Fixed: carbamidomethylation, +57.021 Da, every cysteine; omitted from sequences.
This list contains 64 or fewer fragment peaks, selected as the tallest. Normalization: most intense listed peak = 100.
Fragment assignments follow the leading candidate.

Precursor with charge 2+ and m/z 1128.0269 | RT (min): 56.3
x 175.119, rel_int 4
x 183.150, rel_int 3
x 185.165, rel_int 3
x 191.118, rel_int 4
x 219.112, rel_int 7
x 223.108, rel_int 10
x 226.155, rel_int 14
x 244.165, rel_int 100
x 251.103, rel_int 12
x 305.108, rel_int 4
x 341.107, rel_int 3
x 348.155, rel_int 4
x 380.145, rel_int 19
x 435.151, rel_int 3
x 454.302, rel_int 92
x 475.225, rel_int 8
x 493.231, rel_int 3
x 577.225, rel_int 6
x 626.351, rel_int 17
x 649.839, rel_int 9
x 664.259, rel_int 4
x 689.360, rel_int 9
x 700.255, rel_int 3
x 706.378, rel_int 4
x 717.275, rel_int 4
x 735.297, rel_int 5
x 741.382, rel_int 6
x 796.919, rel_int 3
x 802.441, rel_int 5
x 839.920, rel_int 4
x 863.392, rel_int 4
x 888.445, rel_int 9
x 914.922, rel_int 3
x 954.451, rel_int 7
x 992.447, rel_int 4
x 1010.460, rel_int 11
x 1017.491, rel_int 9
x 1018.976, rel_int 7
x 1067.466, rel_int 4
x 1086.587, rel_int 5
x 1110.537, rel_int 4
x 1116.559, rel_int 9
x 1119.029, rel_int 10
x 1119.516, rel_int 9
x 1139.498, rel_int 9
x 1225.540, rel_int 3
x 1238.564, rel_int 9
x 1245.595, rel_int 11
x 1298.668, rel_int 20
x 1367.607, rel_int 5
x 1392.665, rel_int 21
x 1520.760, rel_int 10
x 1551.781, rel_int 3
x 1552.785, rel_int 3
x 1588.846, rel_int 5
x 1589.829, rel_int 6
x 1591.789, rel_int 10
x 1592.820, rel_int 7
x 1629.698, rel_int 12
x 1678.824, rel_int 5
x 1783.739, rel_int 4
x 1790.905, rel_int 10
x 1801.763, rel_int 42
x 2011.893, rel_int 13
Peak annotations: a2 = 191.118; b2 = 219.112; y2-H2O = 226.155; y2 = 244.165; b3 = 348.155; int(FDGD) = 435.151; y4 = 454.302; b5 = 577.225; y6 = 626.351; b6 = 664.259; b7-H2O = 717.275; b7 = 735.297; y7 = 741.382; y15²⁺ = 839.920; b8 = 863.392; y8 = 888.445; y17²⁺ = 954.451; b9-H2O = 992.447; b9 = 1010.460; y9 = 1017.491; y18²⁺ = 1018.976; y10 = 1116.559; prec-H2O²⁺ = 1119.029; prec-NH3²⁺ = 1119.516; b10 = 1139.498; b11 = 1238.564; y11 = 1245.595; b12 = 1367.607; y12 = 1392.665; y13 = 1520.760; y14 = 1591.789; b14 = 1629.698; y15 = 1678.824; b16-H2O = 1783.739; b16 = 1801.763; b18 = 2011.893
Best hit: AFENDSAKFEVEFDGDPLPK, confident, 99%
Molecular formula: C102H147N23O35 | Error: -1.7 ppm | Intensity explained: 74% | Cleavages seen: 14 of 19 | Protein match: Titin (PSYICH_LOCUS13344, A0A9P0D1M7) | Protein's organism: Psylliodes chrysocephalus | Measured neutral mass: 2254.039 Da | Residues the ladder does not order: A1-F2, N4-D5, G15-D16, P17-L18, P19-K20

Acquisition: The sample was taken from Psylliodes chrysocephalus. Recorded for this sample: material: whole body, adult females (pool of 4). The proteins underwent trypsin digestion. Acquisition details: instrument Q Exactive, fragmentation HCD.